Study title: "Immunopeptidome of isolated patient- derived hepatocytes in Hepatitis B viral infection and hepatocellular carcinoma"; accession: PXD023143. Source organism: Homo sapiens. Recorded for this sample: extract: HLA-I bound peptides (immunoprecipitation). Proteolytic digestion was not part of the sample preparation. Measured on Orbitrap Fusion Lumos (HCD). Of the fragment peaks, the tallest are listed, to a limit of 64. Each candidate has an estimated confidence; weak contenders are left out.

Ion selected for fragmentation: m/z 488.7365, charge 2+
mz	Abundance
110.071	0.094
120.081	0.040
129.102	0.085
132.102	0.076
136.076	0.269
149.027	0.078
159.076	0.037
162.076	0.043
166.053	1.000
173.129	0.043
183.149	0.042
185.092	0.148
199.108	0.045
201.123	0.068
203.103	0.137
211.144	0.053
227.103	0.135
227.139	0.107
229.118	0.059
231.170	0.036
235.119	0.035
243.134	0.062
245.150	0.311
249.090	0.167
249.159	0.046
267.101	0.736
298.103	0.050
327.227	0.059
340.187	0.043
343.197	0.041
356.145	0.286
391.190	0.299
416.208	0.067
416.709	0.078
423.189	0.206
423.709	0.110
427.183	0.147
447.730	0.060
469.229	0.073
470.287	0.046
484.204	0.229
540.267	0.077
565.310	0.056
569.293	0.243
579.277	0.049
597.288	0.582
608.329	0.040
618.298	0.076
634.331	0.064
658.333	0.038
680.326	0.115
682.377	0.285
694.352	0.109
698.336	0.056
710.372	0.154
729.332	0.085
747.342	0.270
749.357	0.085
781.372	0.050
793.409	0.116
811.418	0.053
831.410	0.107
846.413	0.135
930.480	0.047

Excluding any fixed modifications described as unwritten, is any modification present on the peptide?
Yes, the peptide has oxidation on M9.

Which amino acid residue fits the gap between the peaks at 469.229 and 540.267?
Subtraction gives 71.038, which matches the residue mass of alanine (A) (71.037).

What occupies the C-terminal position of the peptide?
Methionine (M)

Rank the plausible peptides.
IPEEAGITM[Oxidation] (99%)

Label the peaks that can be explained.
166.053 y1+; 267.101 y2+; 597.288 b6+; 356.145 internal PEE; 682.377 a7+; 569.293 a6+; 484.204 internal PEEAG; 249.090 y2-H2O+; 710.372 b7+; 427.183 internal PEEA; 203.103 y2-CH4SO+; 793.409 b8-H2O+; 540.267 b5+; 469.229 b4+; 211.144 b2+; 811.418 b8+; 579.277 b6-H2O+; 340.187 b3+; 183.149 a2+; 343.197 internal AGIT

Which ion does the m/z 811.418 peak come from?
It is b8+ at m/z 811.418: the first 8 residues (IPEEAGIT), charge 1+.

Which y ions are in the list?
y1 and y2.

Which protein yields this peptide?
AMP deaminase 2 (AMPD2, Q01433), residues 812 to 820.